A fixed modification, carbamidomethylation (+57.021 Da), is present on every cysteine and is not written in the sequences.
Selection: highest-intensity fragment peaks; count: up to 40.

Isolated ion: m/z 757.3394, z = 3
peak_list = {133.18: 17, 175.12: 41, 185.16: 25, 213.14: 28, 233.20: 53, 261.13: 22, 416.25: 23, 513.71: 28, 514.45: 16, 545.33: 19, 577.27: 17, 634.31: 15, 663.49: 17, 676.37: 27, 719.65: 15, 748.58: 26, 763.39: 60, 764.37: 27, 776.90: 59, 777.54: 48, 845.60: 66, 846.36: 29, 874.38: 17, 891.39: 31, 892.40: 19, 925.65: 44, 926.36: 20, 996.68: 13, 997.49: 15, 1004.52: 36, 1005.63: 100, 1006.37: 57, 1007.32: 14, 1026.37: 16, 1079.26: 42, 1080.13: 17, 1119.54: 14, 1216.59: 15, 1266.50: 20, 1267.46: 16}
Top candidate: unidentified

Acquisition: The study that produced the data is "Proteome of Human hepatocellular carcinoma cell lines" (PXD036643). The specimen is from Homo sapiens. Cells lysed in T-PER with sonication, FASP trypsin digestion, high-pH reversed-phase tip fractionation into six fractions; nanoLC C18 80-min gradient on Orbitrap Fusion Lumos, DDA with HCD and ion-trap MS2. Conditions of this sample: run type: fraction series; strain: HCCLM3; material: cultured cells; health: hepatocellular carcinoma; medium: DMEM with 10% fetal bovine serum; extract: whole-cell lysate tryptic peptides, high-pH reversed-phase fractionated; fraction: 6. The digestion used trypsin. Fragmentation | HCD. Fragment m/z values are accurate only to about 0.5.